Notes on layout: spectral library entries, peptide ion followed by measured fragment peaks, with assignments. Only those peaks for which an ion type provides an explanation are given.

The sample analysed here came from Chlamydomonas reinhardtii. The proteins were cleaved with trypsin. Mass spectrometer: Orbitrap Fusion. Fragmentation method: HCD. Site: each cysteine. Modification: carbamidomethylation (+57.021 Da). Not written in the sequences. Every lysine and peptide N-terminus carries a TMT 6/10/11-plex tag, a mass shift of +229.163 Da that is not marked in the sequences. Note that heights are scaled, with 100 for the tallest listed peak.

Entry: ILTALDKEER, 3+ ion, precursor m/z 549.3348
175.119 55 y1+
230.170 48 tag ion
304.162 77 y2+
315.260 12 a1+
343.255 23 b1+
395.735 73 y4++
456.340 15 b2+
536.304 12 y7-H2O++
543.332 11 precursor-H2O+++
557.386 16 b3+
595.834 10 y8++
607.402 12 b7++
628.424 26 b4+
652.375 44 y9++
671.922 100 b8++
736.444 63 b9++
856.537 50 b6+
888.464 11 y5-NH3+
Probability correct: 0.99

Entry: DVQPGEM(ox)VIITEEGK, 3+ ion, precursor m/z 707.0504
230.170 11 tag ion
231.097 3 int(TE)
277.085 3 int(EM(ox))
284.124 13 int(PGE)
376.276 15 y1+
431.160 35 int(PGEM(ox))
433.298 42 y2+
444.264 7 b2+
530.228 9 int(PGEM(ox)V)
544.333 7 a3+
562.340 44 y3+
572.325 100 b3+
643.316 4 int(PGEM(ox)VI)
673.371 5 y4-H2O+
691.384 30 y4+
726.398 8 b5+
774.420 6 y12++
792.432 67 y5+
855.443 34 b6+
887.500 4 y6-H2O+
905.516 54 y6+
938.482 5 b7-CH4SO+
1002.479 33 b7+
1018.600 16 y7+
1101.544 29 b8+
1150.630 4 b9-CH4SO+
1214.630 11 b9+
Probability correct: 0.99

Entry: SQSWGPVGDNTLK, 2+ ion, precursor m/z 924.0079
230.170 100 tag ion
317.202 35 b1+
376.276 89 y1+
445.261 53 b2+
489.361 27 y2+
504.299 27 a3+
532.293 72 b3+
690.376 33 a4+
704.453 68 y4+
718.372 50 b4+
775.393 52 b5+
876.496 44 y6+
971.522 21 b7+
1072.615 20 y8+
1129.643 39 y9+
Probability correct: 0.99

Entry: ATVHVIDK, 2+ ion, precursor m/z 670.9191
230.170 59 tag ion
237.135 7 int(VH)
273.212 12 a1+
301.208 30 b1+
376.276 100 y1+
402.255 41 b2+
420.762 9 y5++
473.329 18 a3+
491.305 33 y2+
501.324 62 b3+
604.388 69 y3+
610.385 9 a4+
638.383 72 b4+
661.920 26 precursor-H2O++
703.456 51 y4+
737.452 48 b5+
840.516 87 y5+
850.535 27 b6+
939.585 24 y6+
965.564 67 b7+
1040.629 35 y7+
Probability correct: 0.99